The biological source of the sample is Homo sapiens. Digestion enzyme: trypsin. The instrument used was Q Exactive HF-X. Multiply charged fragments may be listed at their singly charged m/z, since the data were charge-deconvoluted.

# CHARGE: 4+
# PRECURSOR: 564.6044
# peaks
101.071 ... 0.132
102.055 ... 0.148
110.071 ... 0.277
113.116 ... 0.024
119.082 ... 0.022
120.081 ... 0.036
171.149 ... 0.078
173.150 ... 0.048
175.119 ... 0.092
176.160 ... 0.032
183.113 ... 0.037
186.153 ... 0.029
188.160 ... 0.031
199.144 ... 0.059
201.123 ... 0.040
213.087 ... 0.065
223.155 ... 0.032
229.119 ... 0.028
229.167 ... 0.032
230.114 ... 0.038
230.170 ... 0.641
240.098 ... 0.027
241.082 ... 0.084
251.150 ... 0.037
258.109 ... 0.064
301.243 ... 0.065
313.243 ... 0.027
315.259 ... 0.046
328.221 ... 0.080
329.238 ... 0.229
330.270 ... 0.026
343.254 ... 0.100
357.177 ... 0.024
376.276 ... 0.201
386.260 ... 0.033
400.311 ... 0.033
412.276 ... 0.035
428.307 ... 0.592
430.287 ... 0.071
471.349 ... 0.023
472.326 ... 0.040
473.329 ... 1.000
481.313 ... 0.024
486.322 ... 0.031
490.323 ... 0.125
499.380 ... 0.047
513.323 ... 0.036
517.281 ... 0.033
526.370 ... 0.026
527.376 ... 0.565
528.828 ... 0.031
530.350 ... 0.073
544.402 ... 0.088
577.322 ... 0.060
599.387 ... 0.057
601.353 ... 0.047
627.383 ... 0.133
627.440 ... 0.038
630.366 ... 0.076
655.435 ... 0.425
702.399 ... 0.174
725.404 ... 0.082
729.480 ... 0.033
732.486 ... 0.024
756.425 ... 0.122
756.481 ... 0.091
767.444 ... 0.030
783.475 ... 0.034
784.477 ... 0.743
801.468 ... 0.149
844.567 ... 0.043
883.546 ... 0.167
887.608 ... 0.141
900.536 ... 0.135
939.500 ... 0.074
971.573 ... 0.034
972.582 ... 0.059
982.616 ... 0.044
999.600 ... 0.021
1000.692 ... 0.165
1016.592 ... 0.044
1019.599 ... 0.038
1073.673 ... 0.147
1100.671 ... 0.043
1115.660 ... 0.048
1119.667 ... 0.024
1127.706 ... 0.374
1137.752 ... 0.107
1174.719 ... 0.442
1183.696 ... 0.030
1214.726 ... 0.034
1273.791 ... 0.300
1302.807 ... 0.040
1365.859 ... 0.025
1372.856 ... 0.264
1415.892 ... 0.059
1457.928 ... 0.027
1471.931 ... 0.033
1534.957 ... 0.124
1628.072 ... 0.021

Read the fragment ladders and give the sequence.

Precursor m/z 564.6044, charge 4+, neutral mass 2254.388 Da.

y ladder, starting at 19.018 for water plus a proton, read from the C-terminus:
y1 376.276: +357.258 = K(+229.16)
y2 473.329: +97.053 = P
y(n) 1073.673: +600.344 = an unassigned stretch
y(n) 1174.719: +101.046 = T
y(n) 1273.791: +99.072 = V
y(n) 1372.856: +99.065 = V
y(n) 1471.931: +99.075 = V
From the final y ion to the full peptide (MH+): 783.46 = an unassigned stretch

For the b series, read from the N-terminus and start from a proton (1.007):
b1 329.238: +328.231 = V with the terminal +229.16
b2 428.307: +99.069 = V
b3 527.376: +99.069 = V
b4 655.435: +128.059 = Q
b5 784.477: +129.042 = E
b6 883.546: +99.069 = V
b7 982.616: +99.070 = V

The steps fix [TMT6plex]-VVVQEVVVT(600.344 Da)PK[TMT6plex], where a mass stands for residues that they leave open.

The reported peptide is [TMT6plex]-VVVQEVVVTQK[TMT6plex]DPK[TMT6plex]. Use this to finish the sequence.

Gap 600.344 -> QK[TMT6plex]D (600.343)
Peptide mass: 2254.387 Da (calculated).

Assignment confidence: 99%
Annotated peaks: y2 at 473.329 | b5 at 784.477 | tag ion at 230.170 | b2 at 428.307 | b3 at 527.376 | y6 at 1174.719 | b4 at 655.435 | y7 at 1273.791 | y8 at 1372.856 | b1 at 329.238 | y1 at 376.276 | TQK[TMT6plex]D internal at 702.399 | b6 at 883.546 | imm(E) at 102.055 | y5 at 1073.673 | imm(Q) at 101.071 | a5 at 756.481 | VV-CO internal at 171.149 | DP internal at 213.087 | a1 at 301.243 | QE internal at 258.109 | VV internal at 199.144 | QK[TMT6plex]D internal at 601.353 | a3 at 499.380 | b7 at 982.616 | VT internal at 201.123 | TQ internal at 230.114 | a4 at 627.440 | VT-H2O internal at 183.113 | a2 at 400.311 | y9 at 1471.931 | y5-NH3++ at 528.828 | QK[TMT6plex] internal at 486.322 | b5-NH3 at 767.444 | EV internal at 229.119 | QE-H2O internal at 240.098 | VQE internal at 357.177